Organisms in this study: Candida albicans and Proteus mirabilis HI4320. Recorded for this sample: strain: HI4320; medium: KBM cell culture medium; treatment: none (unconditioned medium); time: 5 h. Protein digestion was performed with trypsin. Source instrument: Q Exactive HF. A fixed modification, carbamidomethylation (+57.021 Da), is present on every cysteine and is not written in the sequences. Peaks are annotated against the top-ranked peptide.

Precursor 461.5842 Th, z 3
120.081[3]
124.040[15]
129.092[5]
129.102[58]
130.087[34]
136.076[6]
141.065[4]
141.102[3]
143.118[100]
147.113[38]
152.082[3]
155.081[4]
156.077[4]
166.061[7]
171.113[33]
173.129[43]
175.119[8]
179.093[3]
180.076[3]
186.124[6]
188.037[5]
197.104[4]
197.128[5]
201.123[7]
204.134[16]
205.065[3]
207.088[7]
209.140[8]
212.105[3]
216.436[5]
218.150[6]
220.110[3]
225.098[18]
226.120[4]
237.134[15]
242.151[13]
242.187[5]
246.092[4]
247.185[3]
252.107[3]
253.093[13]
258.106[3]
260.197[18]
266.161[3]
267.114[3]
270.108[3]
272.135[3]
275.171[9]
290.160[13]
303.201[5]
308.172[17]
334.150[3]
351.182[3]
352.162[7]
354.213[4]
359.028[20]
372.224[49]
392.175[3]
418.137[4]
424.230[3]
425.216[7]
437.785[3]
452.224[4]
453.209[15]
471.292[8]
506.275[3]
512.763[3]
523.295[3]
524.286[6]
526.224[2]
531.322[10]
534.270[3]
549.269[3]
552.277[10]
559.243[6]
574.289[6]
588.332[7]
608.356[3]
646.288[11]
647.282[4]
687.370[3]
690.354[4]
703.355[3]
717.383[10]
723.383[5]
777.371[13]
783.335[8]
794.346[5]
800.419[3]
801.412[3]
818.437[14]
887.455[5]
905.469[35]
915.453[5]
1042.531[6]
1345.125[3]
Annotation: 147.113 y1 +K, 260.197 y2 +L, 531.322 y4 +RD, 266.161 y4^2, 717.383 y6 +AD, 818.437 y7 +T, 905.469 y8 +S, 1042.531 y9 +H, 171.113 b2 +AV, 242.151 b3 +A, 129.102 y1-H2O, 130.087 y1-NH3, 242.187 y2-H2O, 800.419 y7-H2O, 801.412 y7-NH3, 887.455 y8-H2O, 512.763 y9-H2O^2, 143.118 a2, 308.172 AVH internal, 425.216 VHST internal
Leading candidate: AVAVHSTADRDLK, high
Modified residues: none
Precursor error: -0.4 ppm
Intensity explained: 44%
Protein match: Biotin carboxylase (accC, B4EX26)
Position in protein: 28-40
Neutral mass: 1381.731 Da
Another precursor seems to contribute: SLNHVPAGK (2+), giving 201.123 b2, 204.134 y2, 275.171 y3, 372.224 y4, 452.224 b4, 471.292 y5